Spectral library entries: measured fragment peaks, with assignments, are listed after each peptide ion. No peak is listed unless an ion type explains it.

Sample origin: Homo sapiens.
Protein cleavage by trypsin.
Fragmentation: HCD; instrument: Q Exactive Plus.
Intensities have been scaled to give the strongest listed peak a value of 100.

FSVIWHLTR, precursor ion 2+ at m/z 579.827
[110.071, 39] (imm. H)
[120.081, 95] (imm. F)
[158.092, 8] (y1-NH3)
[159.091, 16] (imm. W)
[159.112, 8] (internal SV-CO)
[175.119, 47] (y1)
[185.165, 18] (internal VI-CO)
[187.107, 6] (internal SV)
[207.113, 22] (a2)
[213.160, 7] (internal VI)
[217.097, 16] (b2-H2O)
[235.107, 28] (b2)
[251.150, 14] (internal HL)
[263.658, 9] (y4^2)
[276.166, 11] (y2)
[316.165, 47] (b3-H2O)
[324.145, 8] (internal WH)
[334.177, 11] (b3)
[356.698, 16] (y5^2)
[389.250, 19] (y3)
[413.241, 9] (y6^2)
[437.230, 10] (internal IWH)
[526.310, 53] (y4)
[712.388, 100] (y5)
[825.472, 59] (y6)
[924.539, 20] (y7)
[1011.578, 15] (y8)
Confidence: 99%

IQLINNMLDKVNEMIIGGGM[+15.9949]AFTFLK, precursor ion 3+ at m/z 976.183
[104.053, 8] (imm. M)
[120.081, 18] (imm. F)
[129.102, 22] (y1-H2O)
[130.086, 10] (y1-NH3)
[147.112, 17] (y1)
[199.180, 14] (internal LI-CO)
[214.155, 6] (a2)
[217.137, 6] (internal ML-CO)
[225.123, 14] (b2-NH3)
[227.174, 20] (internal LI)
[228.135, 8] (internal IN)
[229.093, 8] (internal NN)
[242.150, 100] (b2)
[244.093, 16] (internal NE)
[245.132, 6] (internal ML)
[260.198, 11] (y2)
[341.219, 5] (internal LIN)
[355.234, 55] (b3)
[360.133, 6] (internal NNM)
[375.132, 13] (internal NEM)
[407.265, 11] (y3)
[440.323, 7] (a4)
[468.319, 10] (b4)
[473.217, 10] (internal INNM)
[508.313, 19] (y4)
[655.382, 12] (y5)
[679.374, 5] (b6-NH3)
[726.427, 12] (y6)
[763.400, 11] (b13^2)
[810.419, 11] (b7-NH3)
[827.433, 8] (b7)
[923.502, 17] (b8-NH3)
[930.471, 9] (y8)
[980.517, 52] (y10-CH4SO)
[987.498, 19] (y9)
[1044.518, 66] (y10)
[1093.602, 33] (y11-CH4SO)
[1157.603, 37] (y11)
[1270.673, 7] (y12)
[1282.694, 10] (b11)
Confidence: 99%

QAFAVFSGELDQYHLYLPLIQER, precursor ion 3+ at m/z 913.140
[101.071, 13] (a1)
[110.072, 24] (imm. H)
[120.081, 70] (imm. F)
[136.076, 24] (imm. Y)
[143.118, 7] (internal AV-CO)
[171.113, 6] (internal AV)
[172.108, 32] (a2)
[175.119, 23] (y1)
[182.092, 22] (b2-H2O)
[183.077, 9] (b2-NH3)
[191.117, 7] (internal AF-CO)
[200.103, 39] (b2)
[219.113, 19] (internal AF)
[290.150, 13] (internal AFA)
[318.180, 7] (internal FAV)
[329.160, 13] (b3-H2O)
[330.144, 64] (b3-NH3)
[347.171, 45] (b3)
[400.198, 21] (b4-H2O)
[401.180, 54] (b4-NH3)
[418.207, 19] (b4)
[432.220, 17] (y3)
[499.264, 10] (b5-H2O)
[500.251, 15] (b5-NH3)
[545.305, 8] (y4)
[755.441, 100] (y6)
[788.362, 8] (b14-H2O^2)
[868.525, 43] (y7)
[900.987, 7] (y14^2)
[907.136, 6] (p-H2O^3)
[994.015, 12] (y16^2)
[1031.588, 67] (y8)
[1037.536, 22] (y17^2)
[1111.067, 32] (y18^2)
[1144.674, 42] (y9)
[1160.606, 12] (y19^2)
[1196.122, 7] (y20^2)
[1196.623, 11] (y20^2 isotope)
[1281.732, 36] (y10)
[1438.665, 7] (b13-H2O)
[1444.796, 13] (y11)
[1572.845, 6] (y12)
Confidence: 99%

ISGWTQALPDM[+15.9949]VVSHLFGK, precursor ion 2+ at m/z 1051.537
[110.071, 14] (imm. H)
[120.081, 17] (imm. F)
[129.102, 14] (y1-H2O)
[147.113, 15] (y1)
[159.092, 36] (imm. W)
[201.123, 14] (b2)
[204.134, 14] (y2)
[268.165, 20] (internal VVS-H2O)
[286.175, 13] (internal VVS)
[301.151, 24] (internal TQA)
[351.202, 27] (y3)
[444.225, 15] (b4)
[464.287, 16] (y4)
[601.344, 22] (y5)
[688.379, 33] (y6)
[726.354, 23] (b7-H2O)
[727.348, 13] (b7-NH3)
[744.366, 30] (b7)
[787.450, 30] (y7)
[1181.633, 85] (y11-CH4SO)
[1245.631, 100] (y11)
[1294.717, 17] (y12-CH4SO)
[1358.710, 16] (y12)
[1365.755, 13] (y13-CH4SO)
[1429.749, 15] (y13)
Confidence: 99%

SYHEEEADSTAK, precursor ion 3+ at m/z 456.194
[102.055, 100] (imm. E)
[110.072, 64] (imm. H)
[129.102, 85] (y1-H2O)
[130.086, 39] (y1-NH3)
[136.076, 19] (imm. Y)
[147.113, 70] (y1)
[200.139, 10] (y2-H2O)
[218.150, 42] (y2)
[223.108, 29] (a2)
[319.197, 26] (y3)
[370.154, 20] (b3-H2O)
[378.142, 13] (internal HEE-H2O)
[388.161, 35] (b3)
[396.153, 10] (internal HEE)
[406.229, 57] (y4)
[503.249, 11] (y5-H2O)
[517.204, 27] (b4)
[521.257, 58] (y5)
[592.294, 34] (y6)
[646.247, 33] (b5)
[775.289, 22] (b6)
Confidence: 90%